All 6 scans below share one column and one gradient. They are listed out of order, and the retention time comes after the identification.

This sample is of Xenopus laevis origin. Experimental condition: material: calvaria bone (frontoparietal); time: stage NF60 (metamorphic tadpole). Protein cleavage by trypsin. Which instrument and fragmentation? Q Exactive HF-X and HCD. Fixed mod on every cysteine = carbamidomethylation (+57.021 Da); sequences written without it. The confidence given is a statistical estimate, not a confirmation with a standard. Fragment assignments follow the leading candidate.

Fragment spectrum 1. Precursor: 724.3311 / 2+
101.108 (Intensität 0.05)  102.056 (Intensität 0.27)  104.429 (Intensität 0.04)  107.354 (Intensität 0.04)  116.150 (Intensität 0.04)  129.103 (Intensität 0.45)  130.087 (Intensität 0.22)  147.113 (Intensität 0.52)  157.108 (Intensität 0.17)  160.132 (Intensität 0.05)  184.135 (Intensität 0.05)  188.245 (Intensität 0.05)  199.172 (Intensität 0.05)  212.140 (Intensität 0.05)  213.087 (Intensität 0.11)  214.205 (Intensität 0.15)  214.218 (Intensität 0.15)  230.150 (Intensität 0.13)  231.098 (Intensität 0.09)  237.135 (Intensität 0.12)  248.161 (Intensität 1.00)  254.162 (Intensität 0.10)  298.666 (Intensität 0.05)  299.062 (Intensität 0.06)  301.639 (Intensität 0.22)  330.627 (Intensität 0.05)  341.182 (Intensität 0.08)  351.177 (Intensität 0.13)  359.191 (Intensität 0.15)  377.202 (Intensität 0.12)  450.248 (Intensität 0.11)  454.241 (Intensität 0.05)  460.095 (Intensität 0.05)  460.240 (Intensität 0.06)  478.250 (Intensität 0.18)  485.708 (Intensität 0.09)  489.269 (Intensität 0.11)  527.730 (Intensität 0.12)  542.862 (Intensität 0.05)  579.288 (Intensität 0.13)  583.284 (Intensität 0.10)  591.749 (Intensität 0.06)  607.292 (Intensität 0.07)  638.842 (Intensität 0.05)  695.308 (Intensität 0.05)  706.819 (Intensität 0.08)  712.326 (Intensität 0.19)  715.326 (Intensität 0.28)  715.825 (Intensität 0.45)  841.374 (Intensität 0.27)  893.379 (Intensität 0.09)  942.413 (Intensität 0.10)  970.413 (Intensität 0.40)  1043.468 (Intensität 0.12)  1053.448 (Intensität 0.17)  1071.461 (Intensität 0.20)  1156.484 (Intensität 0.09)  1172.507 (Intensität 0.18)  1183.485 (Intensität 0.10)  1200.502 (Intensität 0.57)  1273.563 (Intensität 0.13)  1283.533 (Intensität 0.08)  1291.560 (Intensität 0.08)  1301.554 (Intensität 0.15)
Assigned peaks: y(1)+ = 147.11, y(2)+ = 248.16, y(3)+ = 377.20, y(4)+ = 478.25, y(5)+ = 607.29, y(11)+ = 1291.56, b(2)+ = 254.16, b(4)+ = 454.24, b(5)+ = 583.28, b(6)+ = 712.33, b(7)+ = 841.37, b(8)+ = 970.41, b(8)++ = 485.71, b(9)+ = 1071.46, b(10)+ = 1200.50, b(11)+ = 1301.55, y(1)-H2O+ = 129.10, y(1)-NH3+ = 130.09, y(2)-H2O+ = 230.15, y(3)-H2O+ = 359.19, y(4)-H2O+ = 460.24, b(2)-NH3+ = 237.14, b(9)-H2O+ = 1053.45, b(10)-NH3+ = 1183.49, b(10)-H2O++ = 591.75, b(11)-H2O+ = 1283.53, a(8)+ = 942.41, a(9)+ = 1043.47, a(10)+ = 1172.51, a(11)+ = 1273.56, precursor-H2O++ = 715.33, precursor-NH3++ = 715.83, ET-H2O internal = 213.09, ET internal = 231.10, immonium K = 101.11, immonium E = 102.06
Interpretation: RPAEEEEETETK
Posterior probability: 99%
Retention time: 11.4 min

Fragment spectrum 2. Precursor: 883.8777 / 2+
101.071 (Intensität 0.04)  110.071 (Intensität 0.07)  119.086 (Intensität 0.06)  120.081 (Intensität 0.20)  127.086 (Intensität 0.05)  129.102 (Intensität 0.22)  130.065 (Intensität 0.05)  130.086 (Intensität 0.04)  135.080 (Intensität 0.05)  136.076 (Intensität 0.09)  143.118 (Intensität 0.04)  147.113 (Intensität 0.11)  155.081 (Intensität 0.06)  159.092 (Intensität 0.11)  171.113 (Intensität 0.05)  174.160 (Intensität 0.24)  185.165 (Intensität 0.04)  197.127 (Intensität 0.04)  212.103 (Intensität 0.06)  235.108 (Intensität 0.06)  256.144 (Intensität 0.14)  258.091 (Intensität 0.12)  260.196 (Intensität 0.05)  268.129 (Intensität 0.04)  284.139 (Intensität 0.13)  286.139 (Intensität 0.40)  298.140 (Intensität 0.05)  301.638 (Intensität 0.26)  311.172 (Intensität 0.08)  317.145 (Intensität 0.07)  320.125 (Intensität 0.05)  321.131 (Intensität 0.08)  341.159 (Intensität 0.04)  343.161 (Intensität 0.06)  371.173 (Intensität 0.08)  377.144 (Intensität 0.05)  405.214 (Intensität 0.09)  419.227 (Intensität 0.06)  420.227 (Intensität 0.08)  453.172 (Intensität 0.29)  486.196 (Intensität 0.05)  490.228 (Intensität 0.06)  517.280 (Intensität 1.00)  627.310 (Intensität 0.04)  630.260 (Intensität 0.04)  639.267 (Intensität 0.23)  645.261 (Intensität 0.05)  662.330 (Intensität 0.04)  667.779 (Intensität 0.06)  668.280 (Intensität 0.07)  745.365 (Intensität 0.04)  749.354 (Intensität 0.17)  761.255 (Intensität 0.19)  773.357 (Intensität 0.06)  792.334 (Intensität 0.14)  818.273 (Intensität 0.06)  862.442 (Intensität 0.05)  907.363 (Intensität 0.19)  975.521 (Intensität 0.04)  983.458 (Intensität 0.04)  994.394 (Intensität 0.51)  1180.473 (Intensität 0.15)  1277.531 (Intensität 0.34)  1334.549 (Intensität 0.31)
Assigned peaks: y(1)+ = 147.11, y(2)+ = 260.20, y(3)+ = 420.23, y(4)+ = 517.28, y(6)+ = 792.33, y(7)+ = 907.36, y(8)+ = 994.39, y(9)+ = 1180.47, y(10)+ = 1277.53, y(10)++ = 639.27, y(11)+ = 1334.55, y(11)++ = 667.78, b(2)+ = 171.11, b(3)+ = 286.14, b(5)+ = 490.23, b(7)+ = 773.36, y(1)-H2O+ = 129.10, y(1)-NH3+ = 130.09, y(10)-H2O++ = 630.26, b(3)-H2O+ = 268.13, a(2)+ = 143.12, a(7)+ = 745.37, GP-CO internal = 127.09, GP internal = 155.08, PW-CO internal = 256.14, PC internal = 258.09, PW internal = 284.14, GDF internal = 320.13, GPW internal = 341.16, PWS internal = 371.17, GDFG internal = 377.14, PWSD internal = 486.20, PWSDCD internal = 761.26, immonium F = 120.08, immonium W = 159.09, y(11)++ 13C = 668.28
Interpretation: LGDFGPWSDCDPCLK
Posterior probability: 99%
Retention time: 48.0 min

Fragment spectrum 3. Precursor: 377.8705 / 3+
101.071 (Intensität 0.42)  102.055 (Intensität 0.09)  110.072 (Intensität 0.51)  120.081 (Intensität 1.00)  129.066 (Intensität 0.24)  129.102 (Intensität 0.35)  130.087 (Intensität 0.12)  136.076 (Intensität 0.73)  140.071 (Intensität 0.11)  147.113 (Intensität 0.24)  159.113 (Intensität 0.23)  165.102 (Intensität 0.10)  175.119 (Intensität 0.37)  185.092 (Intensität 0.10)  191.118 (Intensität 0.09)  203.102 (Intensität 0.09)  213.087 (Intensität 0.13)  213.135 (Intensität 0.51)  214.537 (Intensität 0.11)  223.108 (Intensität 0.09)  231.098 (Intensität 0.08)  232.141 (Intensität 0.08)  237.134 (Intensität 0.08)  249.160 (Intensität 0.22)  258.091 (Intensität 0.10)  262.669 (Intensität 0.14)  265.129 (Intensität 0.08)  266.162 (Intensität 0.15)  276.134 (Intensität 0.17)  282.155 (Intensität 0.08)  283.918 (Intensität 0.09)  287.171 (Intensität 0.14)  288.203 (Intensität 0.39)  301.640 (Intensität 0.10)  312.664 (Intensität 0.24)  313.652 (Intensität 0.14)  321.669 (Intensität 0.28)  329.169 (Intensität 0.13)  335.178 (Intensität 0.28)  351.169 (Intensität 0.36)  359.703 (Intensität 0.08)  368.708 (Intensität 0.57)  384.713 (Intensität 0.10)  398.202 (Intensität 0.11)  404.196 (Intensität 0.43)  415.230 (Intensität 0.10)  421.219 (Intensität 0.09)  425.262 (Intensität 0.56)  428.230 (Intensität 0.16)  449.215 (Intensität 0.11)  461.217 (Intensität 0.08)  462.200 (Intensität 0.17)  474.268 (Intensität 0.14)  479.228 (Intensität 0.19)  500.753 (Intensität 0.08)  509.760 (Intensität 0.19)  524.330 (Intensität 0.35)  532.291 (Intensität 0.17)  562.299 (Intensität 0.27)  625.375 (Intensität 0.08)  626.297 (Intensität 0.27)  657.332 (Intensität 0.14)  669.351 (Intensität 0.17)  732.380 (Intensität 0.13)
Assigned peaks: y(1)+ = 147.11, y(3)+ = 404.20, y(4)+ = 532.29, y(5)+ = 669.35, y(5)++ = 335.18, y(6)++ = 384.71, y(7)++ = 428.23, y(8)++ = 509.76, y(1)-H2O+ = 129.10, y(1)-NH3+ = 130.09, y(8)-H2O++ = 500.75, a(2)+ = 249.16, immonium H = 110.07, immonium Y = 136.08
Interpretation: LYSVHKPCK
Posterior probability: 99%
Apparently also in the isolation window: GAFQGM[Oxidation]K, 2+, precursor 377.68. Ions: b(2)+ = 129.07, b(3)+ = 276.13, y(3)+ = 351.17, b(5)+ = 461.22, y(4)+ = 479.23, y(5)+ = 626.30
Retention time: 13.1 min

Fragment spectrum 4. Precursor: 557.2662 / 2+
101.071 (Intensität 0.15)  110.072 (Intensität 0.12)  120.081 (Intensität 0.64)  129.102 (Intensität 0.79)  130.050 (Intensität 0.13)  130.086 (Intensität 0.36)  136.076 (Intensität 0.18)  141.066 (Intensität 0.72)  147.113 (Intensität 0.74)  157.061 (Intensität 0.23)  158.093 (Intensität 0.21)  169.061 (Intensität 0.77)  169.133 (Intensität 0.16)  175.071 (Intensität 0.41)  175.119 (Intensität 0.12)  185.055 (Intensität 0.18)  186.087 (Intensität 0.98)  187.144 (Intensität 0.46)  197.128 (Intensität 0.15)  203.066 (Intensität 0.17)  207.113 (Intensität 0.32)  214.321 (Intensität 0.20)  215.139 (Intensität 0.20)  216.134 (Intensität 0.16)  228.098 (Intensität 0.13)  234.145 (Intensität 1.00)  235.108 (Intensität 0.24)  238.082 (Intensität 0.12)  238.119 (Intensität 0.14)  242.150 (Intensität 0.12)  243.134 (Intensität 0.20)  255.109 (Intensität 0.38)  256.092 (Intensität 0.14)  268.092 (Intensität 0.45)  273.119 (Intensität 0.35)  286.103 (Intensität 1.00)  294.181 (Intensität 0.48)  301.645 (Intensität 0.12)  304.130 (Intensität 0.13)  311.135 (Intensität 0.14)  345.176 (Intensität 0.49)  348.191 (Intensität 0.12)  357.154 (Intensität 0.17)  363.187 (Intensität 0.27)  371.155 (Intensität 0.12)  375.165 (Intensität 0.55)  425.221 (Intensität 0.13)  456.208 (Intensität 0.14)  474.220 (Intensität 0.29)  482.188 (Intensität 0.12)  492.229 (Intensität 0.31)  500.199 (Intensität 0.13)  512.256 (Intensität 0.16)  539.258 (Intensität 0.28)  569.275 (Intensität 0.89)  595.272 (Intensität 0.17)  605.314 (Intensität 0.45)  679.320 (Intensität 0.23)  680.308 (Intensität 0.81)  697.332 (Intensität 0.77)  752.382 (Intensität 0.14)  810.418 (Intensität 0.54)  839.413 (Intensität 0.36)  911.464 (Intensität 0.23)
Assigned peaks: y(1)+ = 147.11, y(2)+ = 294.18, y(3)+ = 425.22, y(4)+ = 512.26, y(5)+ = 569.28, y(6)+ = 697.33, y(7)+ = 810.42, y(8)+ = 911.46, b(2)+ = 203.07, y(1)-H2O+ = 129.10, y(1)-NH3+ = 130.09, y(6)-H2O+ = 679.32, y(6)-NH3+ = 680.31, b(2)-H2O+ = 185.06, b(3)-H2O+ = 286.10, a(2)+ = 175.07, QGS-H2O internal = 255.11, QGS internal = 273.12, immonium Q = 101.07, immonium F = 120.08
Interpretation: DSTLQGSMFK
Posterior probability: 99%
Retention time: 30.9 min

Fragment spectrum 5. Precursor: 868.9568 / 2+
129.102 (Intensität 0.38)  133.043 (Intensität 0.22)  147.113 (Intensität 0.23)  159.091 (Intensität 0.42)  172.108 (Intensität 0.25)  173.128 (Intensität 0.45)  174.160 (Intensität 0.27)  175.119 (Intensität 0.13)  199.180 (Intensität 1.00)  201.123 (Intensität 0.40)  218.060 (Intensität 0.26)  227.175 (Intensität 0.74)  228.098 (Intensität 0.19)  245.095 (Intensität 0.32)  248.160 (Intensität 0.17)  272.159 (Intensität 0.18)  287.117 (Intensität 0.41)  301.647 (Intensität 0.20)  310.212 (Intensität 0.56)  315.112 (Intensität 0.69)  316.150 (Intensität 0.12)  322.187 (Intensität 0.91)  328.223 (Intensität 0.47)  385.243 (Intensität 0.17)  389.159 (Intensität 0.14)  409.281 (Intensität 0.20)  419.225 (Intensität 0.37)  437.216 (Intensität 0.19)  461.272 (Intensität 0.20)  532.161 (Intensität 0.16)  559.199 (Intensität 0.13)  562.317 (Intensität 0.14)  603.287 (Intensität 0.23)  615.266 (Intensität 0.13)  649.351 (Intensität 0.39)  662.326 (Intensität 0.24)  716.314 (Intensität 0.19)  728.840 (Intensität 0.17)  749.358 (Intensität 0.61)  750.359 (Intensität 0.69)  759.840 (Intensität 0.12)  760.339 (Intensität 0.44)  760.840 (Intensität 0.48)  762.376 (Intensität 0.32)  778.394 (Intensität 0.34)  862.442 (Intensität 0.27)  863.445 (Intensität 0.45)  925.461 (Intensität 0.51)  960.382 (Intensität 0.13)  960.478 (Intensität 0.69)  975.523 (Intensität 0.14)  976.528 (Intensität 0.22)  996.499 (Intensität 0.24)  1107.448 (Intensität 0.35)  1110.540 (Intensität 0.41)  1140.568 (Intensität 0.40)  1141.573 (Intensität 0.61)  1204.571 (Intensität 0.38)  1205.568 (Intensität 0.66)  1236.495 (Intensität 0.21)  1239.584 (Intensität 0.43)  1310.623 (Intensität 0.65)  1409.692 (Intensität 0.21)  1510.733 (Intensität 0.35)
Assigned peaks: y(1)+ = 147.11, y(4)+ = 461.27, y(5)+ = 562.32, y(6)+ = 649.35, y(7)+ = 778.39, y(8)+ = 925.46, y(9)+ = 996.50, y(10)+ = 1110.54, y(11)+ = 1239.58, y(12)+ = 1310.62, y(13)+ = 1409.69, y(14)+ = 1510.73, b(2)+ = 227.18, b(3)+ = 328.22, y(1)-H2O+ = 129.10, b(3)-H2O+ = 310.21, b(4)-H2O+ = 409.28, a(2)+ = 199.18, TVA internal = 272.16, ITVA internal = 385.24
Interpretation: IITVAENAFESTSNIK
Posterior probability: 99%
Apparently also in the isolation window: GCPGCPM[Oxidation]PTPLDDFR, 2+, precursor 868.37. Ions: y(1)+ = 175.12, b(2)+ = 218.06, b(3)+ = 315.11, y(2)+ = 322.19, y(3)+ = 437.22, b(5)+ = 532.16, y(6)+ = 762.38, y(8)+ = 960.48, y(10)+ = 1204.57
Retention time: 40.4 min

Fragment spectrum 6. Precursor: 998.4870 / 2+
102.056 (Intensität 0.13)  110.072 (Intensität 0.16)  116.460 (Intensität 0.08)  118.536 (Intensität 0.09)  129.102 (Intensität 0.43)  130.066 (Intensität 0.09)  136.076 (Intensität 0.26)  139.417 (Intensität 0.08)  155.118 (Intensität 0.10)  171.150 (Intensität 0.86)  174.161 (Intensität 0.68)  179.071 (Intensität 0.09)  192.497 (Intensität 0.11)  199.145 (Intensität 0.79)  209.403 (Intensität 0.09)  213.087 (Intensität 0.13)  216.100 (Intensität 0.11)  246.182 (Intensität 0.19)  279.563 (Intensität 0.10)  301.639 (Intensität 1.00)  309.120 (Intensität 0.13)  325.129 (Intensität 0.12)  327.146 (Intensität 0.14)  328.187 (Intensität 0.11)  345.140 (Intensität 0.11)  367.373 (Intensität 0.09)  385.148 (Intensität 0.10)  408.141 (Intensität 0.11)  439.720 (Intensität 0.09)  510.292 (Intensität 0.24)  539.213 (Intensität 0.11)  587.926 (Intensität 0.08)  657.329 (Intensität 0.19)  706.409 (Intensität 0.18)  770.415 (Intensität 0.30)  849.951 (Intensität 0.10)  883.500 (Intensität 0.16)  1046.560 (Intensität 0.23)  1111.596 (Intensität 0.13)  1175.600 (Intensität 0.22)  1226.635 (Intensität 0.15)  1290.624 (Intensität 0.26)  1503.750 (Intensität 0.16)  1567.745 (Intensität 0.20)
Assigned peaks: y(2)+ = 246.18, y(4)+ = 510.29, y(5)+ = 657.33, y(6)+ = 770.42, y(7)+ = 883.50, y(8)+ = 1046.56, y(9)+ = 1175.60, y(10)+ = 1290.62, y(12)+ = 1567.75, b(2)+ = 199.15, b(3)+ = 328.19, y(1)-H2O+ = 129.10, y(10)-CH4SO+ = 1226.64, a(2)+ = 171.15, TN internal = 216.10, ETN internal = 345.14, YDE internal = 408.14, immonium E = 102.06, immonium Y = 136.08
Interpretation: VVETNYDEYILM[Oxidation]YTVK
Posterior probability: 99%
Retention time: 51.7 min